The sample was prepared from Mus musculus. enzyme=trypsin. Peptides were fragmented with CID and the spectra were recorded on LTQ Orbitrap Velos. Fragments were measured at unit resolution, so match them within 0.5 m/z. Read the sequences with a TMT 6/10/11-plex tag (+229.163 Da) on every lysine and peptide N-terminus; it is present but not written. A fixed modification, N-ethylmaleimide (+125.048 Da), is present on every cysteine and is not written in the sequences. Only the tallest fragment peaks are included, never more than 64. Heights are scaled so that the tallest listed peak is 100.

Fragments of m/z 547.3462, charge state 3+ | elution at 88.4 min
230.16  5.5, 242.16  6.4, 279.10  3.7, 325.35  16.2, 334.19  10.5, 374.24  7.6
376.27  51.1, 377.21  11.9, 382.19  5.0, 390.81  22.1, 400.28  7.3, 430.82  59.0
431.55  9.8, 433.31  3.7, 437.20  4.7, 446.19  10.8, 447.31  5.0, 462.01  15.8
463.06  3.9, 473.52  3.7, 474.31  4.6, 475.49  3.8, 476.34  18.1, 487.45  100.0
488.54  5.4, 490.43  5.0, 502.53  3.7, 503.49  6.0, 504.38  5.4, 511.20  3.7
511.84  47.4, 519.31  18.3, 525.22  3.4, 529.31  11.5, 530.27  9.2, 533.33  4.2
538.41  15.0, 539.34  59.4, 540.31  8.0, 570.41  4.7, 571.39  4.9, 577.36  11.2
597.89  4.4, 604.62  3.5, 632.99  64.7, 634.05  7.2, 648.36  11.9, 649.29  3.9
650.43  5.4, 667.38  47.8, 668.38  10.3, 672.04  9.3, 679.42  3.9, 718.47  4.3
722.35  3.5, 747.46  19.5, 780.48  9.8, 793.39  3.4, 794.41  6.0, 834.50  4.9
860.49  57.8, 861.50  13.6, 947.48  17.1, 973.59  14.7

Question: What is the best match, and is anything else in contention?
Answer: LYQLLIQYK, probability 0.99

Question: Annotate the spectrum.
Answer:
y1	376.27
y2	539.34
y3	667.38
y3(2+)	334.19
y4	780.48
y4(2+)	390.81
b4	747.46
b4(2+)	374.24
b5	860.49
b5(2+)	430.82
b6	973.59
b6(2+)	487.45
b8(2+)	632.99
y1 iso1	377.21
y2 iso1	540.31
y3 iso1	668.38
b5 iso1	861.50

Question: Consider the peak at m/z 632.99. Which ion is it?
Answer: It is b8(2+) at m/z 632.99: the first 8 residues (LYQLLIQY), charge 2+.